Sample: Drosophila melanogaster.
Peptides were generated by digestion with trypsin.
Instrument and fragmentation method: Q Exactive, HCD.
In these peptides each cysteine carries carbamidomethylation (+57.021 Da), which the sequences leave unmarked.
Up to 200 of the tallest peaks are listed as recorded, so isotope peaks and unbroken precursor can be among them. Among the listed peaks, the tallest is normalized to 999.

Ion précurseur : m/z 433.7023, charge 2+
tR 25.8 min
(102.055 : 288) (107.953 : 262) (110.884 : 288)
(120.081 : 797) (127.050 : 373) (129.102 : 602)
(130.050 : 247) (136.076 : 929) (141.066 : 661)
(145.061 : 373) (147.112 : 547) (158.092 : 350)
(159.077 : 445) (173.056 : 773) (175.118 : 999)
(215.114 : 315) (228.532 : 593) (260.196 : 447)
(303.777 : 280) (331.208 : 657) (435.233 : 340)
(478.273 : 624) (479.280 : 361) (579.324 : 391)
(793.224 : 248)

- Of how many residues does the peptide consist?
  8 residues long.

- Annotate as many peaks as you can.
  175.118 [y1], 331.208 [y3], 478.273 [y4], 579.324 [y5], 173.056 [b2], 158.092 [y1-NH3], 215.114 [y2-NH3], 145.061 [a2], 120.081 [F immonium], 479.280 [y4 M+1]

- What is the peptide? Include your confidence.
  DGDTFVGR
Chance of being right: 0.99

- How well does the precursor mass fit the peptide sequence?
  m/z calculated: 433.7038. Resulting error: -3.4 ppm.

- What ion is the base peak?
  Ion y1 is the peak at m/z 175.118: the last residue (R), charge 1+.

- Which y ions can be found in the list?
  y1, y3, y4 and y5.

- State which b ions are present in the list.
  b2.